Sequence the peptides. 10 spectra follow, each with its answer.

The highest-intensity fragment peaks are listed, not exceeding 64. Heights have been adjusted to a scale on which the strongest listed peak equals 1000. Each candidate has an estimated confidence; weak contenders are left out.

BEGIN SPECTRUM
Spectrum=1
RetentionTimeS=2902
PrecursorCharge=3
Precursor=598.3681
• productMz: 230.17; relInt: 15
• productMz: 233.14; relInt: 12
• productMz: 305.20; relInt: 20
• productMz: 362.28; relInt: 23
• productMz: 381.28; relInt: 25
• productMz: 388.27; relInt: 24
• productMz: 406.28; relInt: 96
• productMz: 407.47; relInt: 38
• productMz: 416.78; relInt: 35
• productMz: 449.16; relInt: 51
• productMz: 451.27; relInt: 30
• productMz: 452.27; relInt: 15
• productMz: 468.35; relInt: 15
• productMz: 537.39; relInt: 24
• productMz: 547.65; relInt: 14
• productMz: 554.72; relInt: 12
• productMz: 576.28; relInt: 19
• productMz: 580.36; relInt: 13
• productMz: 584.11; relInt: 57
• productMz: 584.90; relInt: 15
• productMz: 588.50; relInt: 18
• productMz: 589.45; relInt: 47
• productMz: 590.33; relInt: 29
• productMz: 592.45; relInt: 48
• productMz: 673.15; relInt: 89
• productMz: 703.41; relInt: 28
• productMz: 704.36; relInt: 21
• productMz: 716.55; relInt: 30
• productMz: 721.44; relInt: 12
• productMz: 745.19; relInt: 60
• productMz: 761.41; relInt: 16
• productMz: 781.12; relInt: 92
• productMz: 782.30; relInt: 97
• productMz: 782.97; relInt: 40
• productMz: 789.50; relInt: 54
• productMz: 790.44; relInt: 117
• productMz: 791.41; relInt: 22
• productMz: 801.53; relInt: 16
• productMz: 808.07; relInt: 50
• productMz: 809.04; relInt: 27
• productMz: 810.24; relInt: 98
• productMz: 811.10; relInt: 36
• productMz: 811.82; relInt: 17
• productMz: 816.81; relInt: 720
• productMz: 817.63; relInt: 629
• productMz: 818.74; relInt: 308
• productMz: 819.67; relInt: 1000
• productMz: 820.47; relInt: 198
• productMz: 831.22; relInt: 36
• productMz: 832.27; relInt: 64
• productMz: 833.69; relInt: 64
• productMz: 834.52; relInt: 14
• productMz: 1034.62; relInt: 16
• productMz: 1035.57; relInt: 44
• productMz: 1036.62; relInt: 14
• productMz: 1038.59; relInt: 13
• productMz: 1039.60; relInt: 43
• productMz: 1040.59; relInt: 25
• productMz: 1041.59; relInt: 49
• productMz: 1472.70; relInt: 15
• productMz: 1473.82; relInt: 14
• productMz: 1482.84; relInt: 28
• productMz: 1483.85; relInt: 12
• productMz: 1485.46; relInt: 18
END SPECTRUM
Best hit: (tmtpro)-GSPTGGAQLLK(tmtpro)R
P(correct): 0.99
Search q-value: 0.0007
Ion assignments:
810.24,b11(2+)
673.15,y10(2+)
832.27,b7
833.69,y4
449.16,b2
592.45,precursor-H2O(3+)
589.45,y2-H2O
716.55,y11(2+)
703.41,y3-NH3
381.28,b6(2+)
537.39,b9(2+)
362.28,b1
761.41,b6
834.52,y4 M+1

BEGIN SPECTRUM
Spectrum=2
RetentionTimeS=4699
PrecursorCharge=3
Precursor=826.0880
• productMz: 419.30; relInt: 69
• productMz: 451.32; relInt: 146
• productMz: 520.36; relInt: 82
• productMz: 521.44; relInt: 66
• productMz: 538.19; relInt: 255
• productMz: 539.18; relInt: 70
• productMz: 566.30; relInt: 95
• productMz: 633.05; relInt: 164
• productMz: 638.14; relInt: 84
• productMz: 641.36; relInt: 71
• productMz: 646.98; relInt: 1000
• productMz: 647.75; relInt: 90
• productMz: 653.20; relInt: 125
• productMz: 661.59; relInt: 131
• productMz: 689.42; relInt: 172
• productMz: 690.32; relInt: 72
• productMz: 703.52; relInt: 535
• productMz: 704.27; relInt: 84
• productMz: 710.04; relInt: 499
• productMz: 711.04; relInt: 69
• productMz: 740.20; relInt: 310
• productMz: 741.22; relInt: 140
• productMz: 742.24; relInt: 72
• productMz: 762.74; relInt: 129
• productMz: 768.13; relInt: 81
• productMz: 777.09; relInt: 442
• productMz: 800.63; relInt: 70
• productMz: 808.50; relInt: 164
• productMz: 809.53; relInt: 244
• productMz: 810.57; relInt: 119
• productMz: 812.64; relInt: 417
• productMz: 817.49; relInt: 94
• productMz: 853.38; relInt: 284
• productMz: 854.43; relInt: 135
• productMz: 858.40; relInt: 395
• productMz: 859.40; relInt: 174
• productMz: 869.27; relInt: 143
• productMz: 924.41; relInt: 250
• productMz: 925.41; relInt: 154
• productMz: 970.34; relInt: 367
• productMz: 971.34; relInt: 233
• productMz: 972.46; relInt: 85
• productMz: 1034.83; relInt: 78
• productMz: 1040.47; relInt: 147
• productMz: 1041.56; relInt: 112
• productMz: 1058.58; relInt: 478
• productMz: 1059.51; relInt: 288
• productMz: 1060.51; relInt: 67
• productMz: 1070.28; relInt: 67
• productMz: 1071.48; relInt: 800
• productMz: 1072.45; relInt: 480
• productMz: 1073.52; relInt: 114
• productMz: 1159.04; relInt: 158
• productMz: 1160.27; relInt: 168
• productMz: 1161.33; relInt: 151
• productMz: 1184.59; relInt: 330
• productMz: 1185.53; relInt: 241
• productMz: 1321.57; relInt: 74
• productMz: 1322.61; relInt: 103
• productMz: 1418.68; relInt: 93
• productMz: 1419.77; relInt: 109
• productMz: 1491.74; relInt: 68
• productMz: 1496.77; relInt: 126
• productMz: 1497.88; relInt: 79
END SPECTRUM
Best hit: (tmtpro)-NFYELSPHIFALSDEAYR
P(correct): 0.99
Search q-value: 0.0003
Ion assignments:
646.98,b8(2+)
1071.48,y9
703.52,b9(2+)
710.04,y12(2+)
1072.45,y9 M+1
1058.58,b6
777.09,b10(2+)
812.64,b11(2+)
858.40,b4
970.34,b14(2+)
1184.59,y10
740.20,y6
1059.51,b6 M+1
853.38,y7
538.19,y4
924.41,y8
1185.53,y10 M+1
859.40,b4 M+1
925.41,y8 M+1
1040.47,b6-H2O
869.27,b12(2+)
741.22,y6 M+1
854.43,y7 M+1
661.59,y11(2+)
653.20,y5
1041.56,b6-H2O M+1
566.30,b2
1418.68,y12
768.13,b10-H2O(2+)
1034.83,b15(2+)
1321.57,y11
539.18,y4 M+1
419.30,b1
1070.28,b16(2+)

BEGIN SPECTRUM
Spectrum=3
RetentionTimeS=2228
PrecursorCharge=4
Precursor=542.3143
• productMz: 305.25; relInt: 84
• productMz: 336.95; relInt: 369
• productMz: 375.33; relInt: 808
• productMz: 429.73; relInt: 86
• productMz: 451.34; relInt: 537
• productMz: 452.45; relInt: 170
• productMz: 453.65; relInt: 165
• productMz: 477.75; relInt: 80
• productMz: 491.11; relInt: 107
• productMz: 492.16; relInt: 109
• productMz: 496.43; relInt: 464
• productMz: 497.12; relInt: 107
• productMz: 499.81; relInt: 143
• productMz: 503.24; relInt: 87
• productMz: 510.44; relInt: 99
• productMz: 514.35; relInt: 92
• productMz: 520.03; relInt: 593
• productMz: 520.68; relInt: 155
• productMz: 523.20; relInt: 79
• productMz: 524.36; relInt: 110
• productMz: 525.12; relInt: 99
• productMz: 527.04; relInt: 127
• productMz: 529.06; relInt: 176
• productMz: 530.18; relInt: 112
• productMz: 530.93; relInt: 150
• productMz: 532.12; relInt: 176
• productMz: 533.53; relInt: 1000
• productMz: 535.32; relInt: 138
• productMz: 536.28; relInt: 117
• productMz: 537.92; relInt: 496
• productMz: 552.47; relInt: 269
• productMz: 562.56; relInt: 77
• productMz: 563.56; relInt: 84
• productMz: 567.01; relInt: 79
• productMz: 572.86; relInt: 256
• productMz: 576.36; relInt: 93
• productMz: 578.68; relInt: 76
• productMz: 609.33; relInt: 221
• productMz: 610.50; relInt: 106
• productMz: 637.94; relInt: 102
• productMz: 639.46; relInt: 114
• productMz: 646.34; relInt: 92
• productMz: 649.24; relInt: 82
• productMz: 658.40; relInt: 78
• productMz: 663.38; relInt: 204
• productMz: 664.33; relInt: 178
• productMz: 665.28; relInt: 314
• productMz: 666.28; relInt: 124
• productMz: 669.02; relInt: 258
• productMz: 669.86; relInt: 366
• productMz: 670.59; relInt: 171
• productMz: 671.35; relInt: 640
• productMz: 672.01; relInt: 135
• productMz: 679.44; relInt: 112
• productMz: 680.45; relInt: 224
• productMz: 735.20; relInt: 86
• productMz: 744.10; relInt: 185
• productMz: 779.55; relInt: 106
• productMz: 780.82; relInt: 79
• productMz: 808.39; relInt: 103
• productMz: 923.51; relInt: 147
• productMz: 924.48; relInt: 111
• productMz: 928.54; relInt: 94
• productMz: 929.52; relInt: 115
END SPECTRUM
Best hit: (tmtpro)-RK(tmtpro)DDYAEAGTK(tmtpro)
P(correct): 0.98
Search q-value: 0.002
Ion assignments:
520.03,b8(3+)
451.34,y1
537.92,precursor-H2O(4+)
496.43,b7(3+)
552.47,y2
680.45,y4
609.33,y3
744.10,b7(2+)
452.45,y1 M+1
679.44,b6(2+)
610.50,y3 M+1
779.55,b8(2+)
562.56,b4(2+)

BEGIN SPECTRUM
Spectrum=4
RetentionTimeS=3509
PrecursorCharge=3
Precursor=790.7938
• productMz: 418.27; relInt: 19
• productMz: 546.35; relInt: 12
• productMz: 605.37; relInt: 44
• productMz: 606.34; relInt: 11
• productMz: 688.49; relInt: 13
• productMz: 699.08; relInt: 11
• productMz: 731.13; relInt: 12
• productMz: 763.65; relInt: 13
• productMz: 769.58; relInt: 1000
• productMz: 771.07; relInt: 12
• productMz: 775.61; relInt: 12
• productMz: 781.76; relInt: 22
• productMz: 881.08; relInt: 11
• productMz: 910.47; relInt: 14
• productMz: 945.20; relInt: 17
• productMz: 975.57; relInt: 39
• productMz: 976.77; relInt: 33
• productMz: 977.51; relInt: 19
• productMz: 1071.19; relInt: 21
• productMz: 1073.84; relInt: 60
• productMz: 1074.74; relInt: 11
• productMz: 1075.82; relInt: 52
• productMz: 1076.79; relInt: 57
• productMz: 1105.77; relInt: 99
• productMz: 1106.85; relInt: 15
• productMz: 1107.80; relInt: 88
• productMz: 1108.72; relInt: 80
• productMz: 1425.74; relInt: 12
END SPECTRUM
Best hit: (tmtpro)-LQAAM(ox)ASVIVRPSSSTK(tmtpro)
P(correct): 0.90
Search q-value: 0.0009
Ion assignments:
975.57,b7-H2O
546.35,b2

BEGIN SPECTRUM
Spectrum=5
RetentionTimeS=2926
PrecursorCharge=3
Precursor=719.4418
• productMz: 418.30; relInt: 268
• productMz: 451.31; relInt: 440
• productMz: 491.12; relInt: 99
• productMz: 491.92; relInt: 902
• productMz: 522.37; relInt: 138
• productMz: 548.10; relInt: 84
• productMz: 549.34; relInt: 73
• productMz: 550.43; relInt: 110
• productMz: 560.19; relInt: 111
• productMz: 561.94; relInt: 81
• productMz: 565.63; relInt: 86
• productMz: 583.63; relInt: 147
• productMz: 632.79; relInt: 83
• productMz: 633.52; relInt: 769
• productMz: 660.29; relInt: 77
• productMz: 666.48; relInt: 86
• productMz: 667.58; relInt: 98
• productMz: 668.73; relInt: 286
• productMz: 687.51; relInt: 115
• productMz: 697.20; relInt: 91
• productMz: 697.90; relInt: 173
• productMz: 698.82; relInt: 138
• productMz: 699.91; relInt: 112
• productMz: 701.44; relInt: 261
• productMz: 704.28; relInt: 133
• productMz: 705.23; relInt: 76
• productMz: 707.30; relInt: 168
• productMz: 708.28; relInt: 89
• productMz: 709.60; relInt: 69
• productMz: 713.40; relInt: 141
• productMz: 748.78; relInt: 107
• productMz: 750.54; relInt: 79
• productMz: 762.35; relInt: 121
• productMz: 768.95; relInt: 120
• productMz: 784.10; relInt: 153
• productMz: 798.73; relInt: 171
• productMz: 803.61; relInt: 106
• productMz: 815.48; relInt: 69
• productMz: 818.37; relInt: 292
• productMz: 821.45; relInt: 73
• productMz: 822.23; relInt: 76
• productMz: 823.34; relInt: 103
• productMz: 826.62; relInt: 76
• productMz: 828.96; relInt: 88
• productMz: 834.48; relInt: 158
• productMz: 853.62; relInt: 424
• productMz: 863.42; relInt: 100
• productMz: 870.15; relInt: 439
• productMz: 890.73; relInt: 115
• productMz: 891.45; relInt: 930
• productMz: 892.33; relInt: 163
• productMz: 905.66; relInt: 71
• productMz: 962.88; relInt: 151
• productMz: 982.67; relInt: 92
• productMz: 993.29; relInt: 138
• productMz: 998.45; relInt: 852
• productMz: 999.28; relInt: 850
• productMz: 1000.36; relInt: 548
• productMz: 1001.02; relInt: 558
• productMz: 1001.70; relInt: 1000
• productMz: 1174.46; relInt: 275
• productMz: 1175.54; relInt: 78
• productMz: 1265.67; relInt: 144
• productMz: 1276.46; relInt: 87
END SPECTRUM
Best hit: (tmtpro)-IATTAEPADK(tmtpro)VK(tmtpro)
P(correct): 0.99
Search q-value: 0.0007
Ion assignments:
891.45,b6
491.92,y3(2+)
633.52,y6(2+)
451.31,y1
870.15,y11(2+)
853.62,b11(2+)
1174.46,b9
418.30,b1
697.90,y7(2+)
892.33,b6 M+1
834.48,y10(2+)
784.10,y9(2+)
1265.67,y6
713.40,precursor-H2O(3+)
762.35,b5
550.43,y2
982.67,y3
1175.54,b9 M+1

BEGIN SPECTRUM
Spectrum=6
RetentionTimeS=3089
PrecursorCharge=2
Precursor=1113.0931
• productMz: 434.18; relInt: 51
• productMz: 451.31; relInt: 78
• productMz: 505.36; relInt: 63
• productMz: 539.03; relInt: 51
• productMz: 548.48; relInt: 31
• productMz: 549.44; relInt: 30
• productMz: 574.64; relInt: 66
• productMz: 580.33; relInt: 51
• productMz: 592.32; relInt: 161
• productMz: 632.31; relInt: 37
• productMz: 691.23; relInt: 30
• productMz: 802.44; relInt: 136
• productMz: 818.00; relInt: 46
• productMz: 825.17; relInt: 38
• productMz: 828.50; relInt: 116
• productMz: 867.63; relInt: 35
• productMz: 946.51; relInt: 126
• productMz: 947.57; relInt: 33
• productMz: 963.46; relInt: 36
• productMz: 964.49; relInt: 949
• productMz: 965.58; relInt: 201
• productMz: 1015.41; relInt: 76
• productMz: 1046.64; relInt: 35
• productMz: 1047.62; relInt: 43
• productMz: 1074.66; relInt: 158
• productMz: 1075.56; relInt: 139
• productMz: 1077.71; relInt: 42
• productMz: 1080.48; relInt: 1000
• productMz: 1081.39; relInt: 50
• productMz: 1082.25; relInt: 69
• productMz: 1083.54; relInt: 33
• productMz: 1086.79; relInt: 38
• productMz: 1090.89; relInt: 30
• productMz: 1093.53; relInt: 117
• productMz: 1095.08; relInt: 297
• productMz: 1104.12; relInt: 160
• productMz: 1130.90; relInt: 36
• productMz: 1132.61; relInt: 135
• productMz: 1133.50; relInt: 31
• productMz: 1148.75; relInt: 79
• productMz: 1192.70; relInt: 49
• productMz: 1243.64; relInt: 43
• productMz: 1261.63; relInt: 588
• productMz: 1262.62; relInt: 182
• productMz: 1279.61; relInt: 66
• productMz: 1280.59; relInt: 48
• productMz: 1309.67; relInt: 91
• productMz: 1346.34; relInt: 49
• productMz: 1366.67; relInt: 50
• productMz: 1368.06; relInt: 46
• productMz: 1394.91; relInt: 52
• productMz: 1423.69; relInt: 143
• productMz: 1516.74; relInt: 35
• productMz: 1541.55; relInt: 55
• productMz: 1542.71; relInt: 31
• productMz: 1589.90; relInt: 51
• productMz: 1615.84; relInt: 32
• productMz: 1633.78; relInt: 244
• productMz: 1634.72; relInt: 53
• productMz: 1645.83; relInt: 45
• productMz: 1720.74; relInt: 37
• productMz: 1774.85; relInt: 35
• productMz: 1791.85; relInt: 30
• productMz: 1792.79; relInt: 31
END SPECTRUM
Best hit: (tmtpro)-EASPLGSSVEPGTEEK(tmtpro)
P(correct): 0.99
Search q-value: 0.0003
Ion assignments:
964.49,y6
1261.63,b10
1633.78,y13
965.58,y6 M+1
592.32,b3
1104.12,precursor-H2O(2+)
1423.69,y11
802.44,b5
1132.61,b9
946.51,b7
1093.53,y7
451.31,y1
1015.41,b8-H2O
1279.61,y9
505.36,b2
1634.72,y13 M+1
580.33,y2
1366.67,y10
1192.70,y8
1280.59,y9 M+1
1645.83,b14
1243.64,b10-H2O
1516.74,b13
1615.84,y13-H2O
1792.79,y15 M+1
1133.50,b9 M+1
1791.85,y15

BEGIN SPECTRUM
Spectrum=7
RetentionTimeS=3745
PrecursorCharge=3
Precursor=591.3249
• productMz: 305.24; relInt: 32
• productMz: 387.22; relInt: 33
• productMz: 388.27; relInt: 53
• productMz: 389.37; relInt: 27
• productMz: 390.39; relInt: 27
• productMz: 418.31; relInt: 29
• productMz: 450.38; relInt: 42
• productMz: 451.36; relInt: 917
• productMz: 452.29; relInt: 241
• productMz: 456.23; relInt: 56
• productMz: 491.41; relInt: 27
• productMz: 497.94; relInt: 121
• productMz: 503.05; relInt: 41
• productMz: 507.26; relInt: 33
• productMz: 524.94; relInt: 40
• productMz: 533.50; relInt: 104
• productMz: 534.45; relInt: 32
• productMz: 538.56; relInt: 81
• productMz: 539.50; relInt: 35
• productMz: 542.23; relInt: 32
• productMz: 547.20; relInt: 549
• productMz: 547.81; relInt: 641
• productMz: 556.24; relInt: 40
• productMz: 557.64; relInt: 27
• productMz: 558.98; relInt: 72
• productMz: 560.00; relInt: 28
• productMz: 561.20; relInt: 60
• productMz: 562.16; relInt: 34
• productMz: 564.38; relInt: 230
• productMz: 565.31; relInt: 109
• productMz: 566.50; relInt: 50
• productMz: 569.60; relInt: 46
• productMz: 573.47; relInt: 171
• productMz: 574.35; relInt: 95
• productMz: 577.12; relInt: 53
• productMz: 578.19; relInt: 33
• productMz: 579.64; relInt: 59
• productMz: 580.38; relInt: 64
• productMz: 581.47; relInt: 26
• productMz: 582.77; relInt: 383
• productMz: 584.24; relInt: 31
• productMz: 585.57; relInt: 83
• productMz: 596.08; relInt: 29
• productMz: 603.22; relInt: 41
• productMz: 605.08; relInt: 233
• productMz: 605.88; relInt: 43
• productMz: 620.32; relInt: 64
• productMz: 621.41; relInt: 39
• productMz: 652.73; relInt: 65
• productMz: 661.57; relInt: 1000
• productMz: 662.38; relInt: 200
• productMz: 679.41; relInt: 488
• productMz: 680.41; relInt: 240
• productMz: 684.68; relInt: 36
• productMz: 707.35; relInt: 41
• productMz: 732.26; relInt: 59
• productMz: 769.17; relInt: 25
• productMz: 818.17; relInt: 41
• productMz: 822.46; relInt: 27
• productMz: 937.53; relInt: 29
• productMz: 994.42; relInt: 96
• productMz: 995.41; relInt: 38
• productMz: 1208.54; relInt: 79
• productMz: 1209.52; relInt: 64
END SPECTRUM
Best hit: (tmtpro)-DSLSDDGVDLK(tmtpro)
P(correct): 0.99
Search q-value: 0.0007
Ion assignments:
661.57,b10(2+)
451.36,y1
547.20,b8(2+)
679.41,y3
452.29,y1 M+1
680.41,y3 M+1
605.08,b9(2+)
564.38,y2
497.94,b7(2+)
565.31,y2 M+1
533.50,y7(2+)
994.42,b7
585.57,precursor-H2O(3+)
1208.54,b9
1209.52,b9 M+1
620.32,b3
707.35,b4
995.41,b7 M+1
507.26,b2
418.31,y5(2+)
937.53,b6
822.46,b5

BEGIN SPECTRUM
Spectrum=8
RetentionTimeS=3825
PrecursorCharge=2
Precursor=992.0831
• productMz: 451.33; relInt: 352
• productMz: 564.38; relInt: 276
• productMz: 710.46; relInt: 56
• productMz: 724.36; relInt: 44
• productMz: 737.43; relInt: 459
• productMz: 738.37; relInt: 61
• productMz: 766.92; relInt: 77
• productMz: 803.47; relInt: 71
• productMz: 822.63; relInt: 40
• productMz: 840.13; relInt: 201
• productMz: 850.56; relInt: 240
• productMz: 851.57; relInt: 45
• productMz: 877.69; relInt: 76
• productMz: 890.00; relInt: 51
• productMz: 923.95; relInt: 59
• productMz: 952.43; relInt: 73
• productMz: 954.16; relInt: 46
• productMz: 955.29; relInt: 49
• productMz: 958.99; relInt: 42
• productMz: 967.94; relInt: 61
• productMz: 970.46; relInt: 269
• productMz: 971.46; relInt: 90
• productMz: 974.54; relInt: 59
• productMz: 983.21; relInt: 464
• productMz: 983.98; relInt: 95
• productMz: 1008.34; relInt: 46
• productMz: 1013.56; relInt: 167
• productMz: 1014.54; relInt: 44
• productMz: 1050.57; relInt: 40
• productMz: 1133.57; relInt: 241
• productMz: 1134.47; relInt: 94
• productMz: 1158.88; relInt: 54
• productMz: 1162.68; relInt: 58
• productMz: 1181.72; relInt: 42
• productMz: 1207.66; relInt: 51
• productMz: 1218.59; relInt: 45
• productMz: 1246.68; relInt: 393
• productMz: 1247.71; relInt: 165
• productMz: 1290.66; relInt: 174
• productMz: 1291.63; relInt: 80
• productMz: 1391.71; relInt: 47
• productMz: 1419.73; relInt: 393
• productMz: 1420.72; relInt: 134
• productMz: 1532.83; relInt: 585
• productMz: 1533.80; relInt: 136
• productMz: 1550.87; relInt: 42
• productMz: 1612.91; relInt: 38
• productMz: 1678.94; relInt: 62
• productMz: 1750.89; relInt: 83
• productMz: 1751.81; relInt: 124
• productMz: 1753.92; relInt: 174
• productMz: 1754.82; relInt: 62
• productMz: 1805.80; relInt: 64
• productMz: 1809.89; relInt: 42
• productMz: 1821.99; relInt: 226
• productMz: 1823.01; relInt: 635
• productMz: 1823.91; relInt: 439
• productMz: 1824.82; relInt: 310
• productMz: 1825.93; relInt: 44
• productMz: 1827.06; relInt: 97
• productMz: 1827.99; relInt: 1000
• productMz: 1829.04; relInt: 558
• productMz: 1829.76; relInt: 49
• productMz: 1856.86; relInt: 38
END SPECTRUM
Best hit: (tmtpro)-K(tmtpro)LYC(mmts)QELK(tmtpro)
P(correct): 0.99
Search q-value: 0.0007
Ion assignments:
1532.83,b7
983.21,precursor-H2O(2+)
737.43,b1
1246.68,y7
1419.73,b6
451.33,y1
564.38,y2
970.46,y5
1133.57,y6
850.56,b2
1290.66,b5
1013.56,b3
1247.71,y7 M+1
1533.80,b7 M+1
1420.72,b6 M+1
1134.47,y6 M+1
971.46,y5 M+1
1291.63,b5 M+1
766.92,b7(2+)
952.43,y5-H2O
803.47,y4-H2O
738.37,b1 M+1
1162.68,b4
710.46,b6(2+)
1391.71,a6
851.57,b2 M+1
1014.54,b3 M+1
822.63,a2

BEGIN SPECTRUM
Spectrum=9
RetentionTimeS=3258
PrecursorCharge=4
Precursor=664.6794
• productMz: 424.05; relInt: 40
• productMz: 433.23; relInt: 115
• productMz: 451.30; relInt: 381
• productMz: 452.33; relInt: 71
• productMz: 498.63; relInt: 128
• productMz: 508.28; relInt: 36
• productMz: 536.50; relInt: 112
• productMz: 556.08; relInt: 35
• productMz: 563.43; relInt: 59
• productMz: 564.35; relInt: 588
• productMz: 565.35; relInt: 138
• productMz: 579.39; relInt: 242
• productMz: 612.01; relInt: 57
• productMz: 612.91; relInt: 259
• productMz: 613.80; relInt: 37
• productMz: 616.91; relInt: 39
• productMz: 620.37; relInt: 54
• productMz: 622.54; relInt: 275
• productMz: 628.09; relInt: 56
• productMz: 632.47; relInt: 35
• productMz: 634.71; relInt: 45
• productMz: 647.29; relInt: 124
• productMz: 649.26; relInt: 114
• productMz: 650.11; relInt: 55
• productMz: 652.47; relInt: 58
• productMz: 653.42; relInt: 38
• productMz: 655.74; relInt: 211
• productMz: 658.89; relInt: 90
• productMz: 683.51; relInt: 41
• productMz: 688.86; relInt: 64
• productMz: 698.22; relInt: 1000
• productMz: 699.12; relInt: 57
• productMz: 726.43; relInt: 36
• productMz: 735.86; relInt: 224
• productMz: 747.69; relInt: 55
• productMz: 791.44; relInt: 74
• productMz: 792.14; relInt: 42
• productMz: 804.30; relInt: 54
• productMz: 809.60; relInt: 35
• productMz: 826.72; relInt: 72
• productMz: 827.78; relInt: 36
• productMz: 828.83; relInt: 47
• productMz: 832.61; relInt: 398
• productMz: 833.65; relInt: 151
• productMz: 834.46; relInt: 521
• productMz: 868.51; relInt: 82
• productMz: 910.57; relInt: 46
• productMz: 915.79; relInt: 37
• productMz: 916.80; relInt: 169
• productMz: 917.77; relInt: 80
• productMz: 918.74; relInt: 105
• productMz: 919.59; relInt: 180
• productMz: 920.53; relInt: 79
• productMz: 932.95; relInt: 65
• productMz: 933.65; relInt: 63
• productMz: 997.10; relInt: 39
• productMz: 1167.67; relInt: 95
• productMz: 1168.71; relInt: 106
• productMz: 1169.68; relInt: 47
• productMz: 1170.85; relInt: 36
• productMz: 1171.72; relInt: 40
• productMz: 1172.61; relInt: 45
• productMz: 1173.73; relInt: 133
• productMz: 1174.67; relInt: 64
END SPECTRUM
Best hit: (tmtpro)-K(tmtpro)QK(tmtpro)PVLEEQVIK(tmtpro)
P(correct): 0.99
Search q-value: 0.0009
Ion assignments:
698.22,b4(2+) or b10(3+)
564.35,y2
451.30,y1
622.54,y8-H2O(2+) or b8(3+)
579.39,b7(3+)
735.86,b11(3+)
565.35,y2 M+1
433.23,y1-H2O or b2(2+)
536.50,b6(3+)
868.51,b7(2+)
791.44,y4
452.33,y1 M+1
997.10,b9(2+)

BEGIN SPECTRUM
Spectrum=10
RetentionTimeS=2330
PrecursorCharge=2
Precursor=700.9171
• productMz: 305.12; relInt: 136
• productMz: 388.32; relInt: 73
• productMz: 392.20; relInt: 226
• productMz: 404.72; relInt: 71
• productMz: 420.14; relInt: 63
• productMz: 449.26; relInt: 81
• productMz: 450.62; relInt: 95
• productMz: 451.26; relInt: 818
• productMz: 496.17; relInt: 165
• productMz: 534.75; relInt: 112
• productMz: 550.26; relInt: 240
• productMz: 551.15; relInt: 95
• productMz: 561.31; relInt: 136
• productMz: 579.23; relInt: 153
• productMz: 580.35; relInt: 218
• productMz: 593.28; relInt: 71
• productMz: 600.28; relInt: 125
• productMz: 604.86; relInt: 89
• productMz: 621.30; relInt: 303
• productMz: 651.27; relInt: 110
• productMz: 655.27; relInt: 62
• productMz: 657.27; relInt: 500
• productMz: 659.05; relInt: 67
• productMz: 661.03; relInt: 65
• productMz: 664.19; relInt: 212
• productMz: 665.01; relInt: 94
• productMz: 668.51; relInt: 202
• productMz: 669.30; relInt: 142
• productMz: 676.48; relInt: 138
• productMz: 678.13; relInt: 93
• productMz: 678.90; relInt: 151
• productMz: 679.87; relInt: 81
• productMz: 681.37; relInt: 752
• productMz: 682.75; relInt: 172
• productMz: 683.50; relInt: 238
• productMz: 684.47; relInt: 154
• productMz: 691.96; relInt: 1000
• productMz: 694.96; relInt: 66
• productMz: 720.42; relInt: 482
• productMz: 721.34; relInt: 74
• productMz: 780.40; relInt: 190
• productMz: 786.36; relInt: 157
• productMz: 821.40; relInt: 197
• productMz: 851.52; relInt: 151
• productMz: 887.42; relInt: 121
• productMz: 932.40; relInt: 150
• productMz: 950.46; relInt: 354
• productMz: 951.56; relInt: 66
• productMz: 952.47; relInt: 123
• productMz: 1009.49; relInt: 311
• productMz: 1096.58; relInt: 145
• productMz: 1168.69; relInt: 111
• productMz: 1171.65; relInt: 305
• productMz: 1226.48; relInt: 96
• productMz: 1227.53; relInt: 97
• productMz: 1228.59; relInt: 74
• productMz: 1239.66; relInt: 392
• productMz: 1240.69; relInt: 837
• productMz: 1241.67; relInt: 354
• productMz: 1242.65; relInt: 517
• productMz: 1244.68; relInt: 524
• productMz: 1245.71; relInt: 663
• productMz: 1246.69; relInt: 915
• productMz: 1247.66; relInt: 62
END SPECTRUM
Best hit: (tmtpro)-SGTAVTEK(tmtpro)
P(correct): 0.99
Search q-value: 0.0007
Ion assignments:
691.96,precursor-H2O(2+)
451.26,y1
681.37,y3
720.42,b5
950.46,b7
1009.49,y7
621.30,b4
550.26,b3
392.20,b1
580.35,y2
821.40,b6
780.40,y4
851.52,y5
932.40,b7-H2O
952.47,y6
551.15,b3 M+1
449.26,b2
721.34,b5 M+1
593.28,a4
951.56,b7 M+1

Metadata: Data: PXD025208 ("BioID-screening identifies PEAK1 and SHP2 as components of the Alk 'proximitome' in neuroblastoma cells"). Sample origin: Homo sapiens. Streptavidin pull-down of biotinylated proteins, on-bead LysC/trypsin digestion, TMTpro 16-plex labelling, high-pH reversed-phase fractionation into 5 fractions; nanoLC C18 on Orbitrap Fusion Lumos, SPS-MS3 reporter quantitation. Recorded for this sample: strain: neuroblastoma cell line expressing inducible ALK-BirA*; material: cells; extract: streptavidin pull-down of biotinylated proteins. Protein digestion was performed with trypsin. Fragmentation: CID; instrument: Orbitrap Fusion Lumos. Fragment masses are of low resolution, good to about 0.5 m/z.